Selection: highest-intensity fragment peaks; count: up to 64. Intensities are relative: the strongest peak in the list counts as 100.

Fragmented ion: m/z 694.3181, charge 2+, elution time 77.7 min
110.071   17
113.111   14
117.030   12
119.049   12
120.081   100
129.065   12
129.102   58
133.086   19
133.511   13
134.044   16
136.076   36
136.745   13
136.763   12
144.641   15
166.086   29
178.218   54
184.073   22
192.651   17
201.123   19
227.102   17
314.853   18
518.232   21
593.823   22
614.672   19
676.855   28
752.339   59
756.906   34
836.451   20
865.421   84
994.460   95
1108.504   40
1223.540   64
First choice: [Gln->pyro-Glu]-QYSRFSLENNF - 99%
Modifications: cyclisation to pyroglutamate on the N-terminus; Bond coverage: 6 of 10; From protein: Signal transducer and activator of transcription 1-alpha/beta (STAT1, P42224); Species: Homo sapiens; Observed mass: 1386.622 Da
Interpreted peaks: y(1) at 166.086; b(4) at 518.232; b(6) at 752.339; b(7) at 865.421; b(8) at 994.460; b(9) at 1108.504; internal-SL at 201.123; immonium F at 120.081; immonium Y at 136.076

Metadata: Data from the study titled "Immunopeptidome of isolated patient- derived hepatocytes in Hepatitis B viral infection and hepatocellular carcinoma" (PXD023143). Sample source (organism): Homo sapiens. Experimental condition: extract: HLA-I bound peptides (immunoprecipitation). Undigested sample; no protease applied. The instrument in this experiment was Orbitrap Fusion Lumos; ions were fragmented by HCD.